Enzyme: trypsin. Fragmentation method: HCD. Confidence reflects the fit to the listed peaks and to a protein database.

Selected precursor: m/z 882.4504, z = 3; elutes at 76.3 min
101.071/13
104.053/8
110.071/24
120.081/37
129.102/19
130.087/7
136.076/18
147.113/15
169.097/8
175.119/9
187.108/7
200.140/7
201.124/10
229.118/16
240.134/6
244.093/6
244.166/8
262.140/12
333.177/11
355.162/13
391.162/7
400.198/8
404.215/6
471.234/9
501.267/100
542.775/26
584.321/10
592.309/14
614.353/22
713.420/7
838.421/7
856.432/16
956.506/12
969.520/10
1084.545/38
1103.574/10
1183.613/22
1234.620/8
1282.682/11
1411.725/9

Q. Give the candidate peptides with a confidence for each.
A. VYHALGSQIDVVEMFDQVIPAADK
Certainty: almost certain, 99%

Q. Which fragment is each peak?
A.
501.267  y5
1084.545  b10
120.081  imm. F
542.775  b10(2+)
110.071  imm. H
1183.613  b11
614.353  y6
129.102  y1-H2O
136.076  imm. Y
856.432  b8
229.118  internal-ID
147.113  y1
592.309  b11(2+)
355.162  internal-PAAD
101.071  imm. Q
956.506  y9
262.140  y2
333.177  y3
1282.682  b12
1103.574  y10
584.321  b5
201.124  internal-ID-CO
969.520  b9
1411.725  b13
471.234  b4
104.053  imm. M
169.097  internal-PA
400.198  b3
1234.620  y11
391.162  internal-FDQ
130.087  y1-NH3
713.420  y7
838.421  b8-H2O
240.134  internal-PAA
404.215  y4
244.093  internal-DQ

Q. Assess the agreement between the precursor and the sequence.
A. The expected m/z is 882.4475, making the error +3.3 ppm.

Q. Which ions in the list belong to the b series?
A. b3, b4, b5, b8, b9, b10, b11, b12 and b13.

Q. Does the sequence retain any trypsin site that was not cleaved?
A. Zero.

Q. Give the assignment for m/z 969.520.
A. m/z 969.520 = b9; the first 9 residues (VYHALGSQI), charge 1+.